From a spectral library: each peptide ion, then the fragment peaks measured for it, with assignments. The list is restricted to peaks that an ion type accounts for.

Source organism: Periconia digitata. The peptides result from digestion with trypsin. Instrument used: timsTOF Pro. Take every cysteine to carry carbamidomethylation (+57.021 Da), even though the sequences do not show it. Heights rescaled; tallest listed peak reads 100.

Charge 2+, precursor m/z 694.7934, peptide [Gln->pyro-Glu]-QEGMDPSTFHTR
• 1388.5780 [100] = prec
• 845.4220 [31] = y7
• 661.3380 [4] = y5
• 748.3580 [4] = y6
• 544.1680 [3] = b5
• 413.2210 [3] = y3
• 960.4360 [2] = y8
• 304.0920 [2] = internal GMD
• 574.7560 [2] = y10²⁺
• 1113.4280 [1] = b10
P(correct): 0.99